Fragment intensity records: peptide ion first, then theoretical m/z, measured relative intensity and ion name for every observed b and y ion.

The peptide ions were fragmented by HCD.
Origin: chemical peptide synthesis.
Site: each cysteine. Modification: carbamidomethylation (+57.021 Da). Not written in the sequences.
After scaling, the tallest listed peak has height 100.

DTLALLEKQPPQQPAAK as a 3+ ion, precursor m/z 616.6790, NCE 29
- 147.11 (7.00) "y1"
- 217.08 (24.00) "b2"
- 218.15 (3.00) "y2"
- 330.17 (26.00) "b3"
- 370.21 (3.00) "y7^2+"
- 386.24 (18.01) "y4"
- 401.20 (30.00) "b4"
- 418.73 (54.00) "y8^2+"
- 514.29 (13.00) "b5"
- 546.81 (10.00) "y10^2+"
- 611.33 (12.00) "y11^2+"
- 627.37 (7.00) "b6"
- 667.87 (35.01) "b12^2+"
- 724.42 (36.01) "y13^2+"
- 739.41 (25.00) "y7"
- 756.41 (8.00) "b7"
- 759.94 (41.99) "y14^2+"
- 816.48 (18.01) "y15^2+"
- 836.46 (100.00) "y8"
- 964.52 (10.00) "y9"
- 1012.57 (16.00) "b9"
- 1092.62 (2.00) "y10"

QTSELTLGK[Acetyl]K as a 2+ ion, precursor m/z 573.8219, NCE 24
- 147.11 (17.00) "y1"
- 230.11 (30.00) "b2"
- 317.15 (2.00) "b3"
- 317.22 (8.00) "y2"
- 351.23 (2.00) "y6^2+"
- 374.24 (54.98) "y3"
- 415.75 (3.00) "y7^2+"
- 446.19 (3.00) "b4"
- 459.27 (8.00) "y8^2+"
- 487.32 (46.00) "y4"
- 509.79 (3.00) "y9^2+"
- 559.27 (3.00) "b5"
- 588.37 (100.00) "y5"
- 701.46 (48.00) "y6"
- 830.50 (13.00) "y7"
- 917.53 (54.00) "y8"
- 1000.53 (4.00) "b9"
- 1018.58 (9.00) "y9"

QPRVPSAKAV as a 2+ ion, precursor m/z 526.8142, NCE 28
- 118.09 (3.00) "y1"
- 189.12 (18.01) "y2"
- 317.22 (15.00) "y3"
- 432.76 (13.00) "b8^2+"
- 468.27 (100.00) "b9^2+"
- 481.29 (6.00) "b4"
- 572.34 (7.00) "y6"
- 665.37 (8.00) "b6"
- 736.41 (54.00) "b7"
- 864.51 (29.00) "b8"

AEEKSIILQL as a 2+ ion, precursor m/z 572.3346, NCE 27
- 132.10 (10.00) "y1"
- 201.09 (17.00) "b2"
- 260.16 (28.00) "y2"
- 330.13 (3.00) "b3"
- 373.24 (11.00) "y3"
- 386.22 (7.00) "b7^2+"
- 442.76 (15.00) "b8^2+"
- 458.22 (5.00) "b4"
- 486.33 (2.00) "y4"
- 506.79 (6.00) "b9^2+"
- 545.26 (4.00) "b5"
- 658.34 (25.00) "b6"
- 771.42 (100.00) "b7"
- 814.54 (3.00) "y7"
- 884.51 (58.98) "b8"
- 943.58 (8.00) "y8"
- 1012.57 (12.00) "b9"

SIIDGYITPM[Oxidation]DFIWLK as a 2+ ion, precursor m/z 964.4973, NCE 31
- 147.11 (15.00) "y1"
- 201.12 (100.00) "b2"
- 260.20 (16.00) "y2"
- 314.21 (25.00) "b3"
- 429.23 (18.99) "b4"
- 446.28 (35.01) "y3"
- 486.26 (11.00) "b5"
- 533.28 (11.00) "y8^2+"
- 559.36 (12.00) "y4"
- 649.32 (16.00) "b6"
- 706.43 (12.00) "y5"
- 821.46 (9.00) "y6"
- 863.45 (4.00) "b8"
- 1065.54 (66.02) "y8"
- 1166.59 (56.01) "y9"
- 1279.68 (29.00) "y10"
- 1442.74 (3.00) "y11"
- 1499.76 (9.00) "y12"
- 1614.79 (5.00) "y13"

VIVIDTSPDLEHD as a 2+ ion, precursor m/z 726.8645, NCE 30
- 134.04 (2.00) "y1"
- 213.16 (100.00) "b2"
- 271.10 (18.01) "y2"
- 312.23 (41.99) "b3"
- 400.15 (8.00) "y3"
- 425.31 (3.00) "b4"
- 513.23 (8.00) "y4"
- 628.26 (2.00) "y5"
- 641.39 (1.00) "b6"
- 725.31 (35.01) "y6"
- 812.34 (16.00) "y7"
- 913.39 (25.00) "y8"
- 1028.42 (48.00) "y9"
- 1141.50 (41.99) "y10"
- 1240.57 (31.01) "y11"

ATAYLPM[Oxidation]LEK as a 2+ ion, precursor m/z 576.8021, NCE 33
- 147.11 (4.00) "y1"
- 173.09 (20.00) "b2"
- 244.13 (4.00) "b3"
- 317.17 (2.00) "y5^2+"
- 373.71 (2.00) "y6^2+"
- 389.24 (8.00) "y3"
- 407.19 (5.00) "b4"
- 536.27 (4.00) "y4"
- 633.33 (100.00) "y5"
- 746.41 (27.00) "y6"
- 909.48 (18.99) "y7"
- 980.51 (17.00) "y8"

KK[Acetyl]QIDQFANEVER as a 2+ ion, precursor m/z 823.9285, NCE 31
- 175.12 (21.00) "y1"
- 299.21 (40.99) "b2"
- 304.16 (10.00) "y2"
- 392.22 (2.00) "b6^2+"
- 403.23 (15.00) "y3"
- 427.27 (17.00) "b3"
- 532.27 (6.00) "y4"
- 540.35 (12.00) "b4"
- 646.32 (15.00) "y5"
- 655.38 (20.00) "b5"
- 717.35 (30.00) "y6"
- 759.88 (11.00) "y12^2+"
- 783.44 (6.00) "b6"
- 864.42 (32.01) "y7"
- 930.50 (5.00) "b7"
- 992.48 (60.01) "y8"
- 1001.54 (2.00) "b8"
- 1107.51 (87.01) "y9"
- 1220.59 (64.99) "y10"
- 1244.63 (5.00) "b10"
- 1343.70 (2.00) "b11"
- 1348.65 (100.00) "y11"
- 1518.75 (28.00) "y12"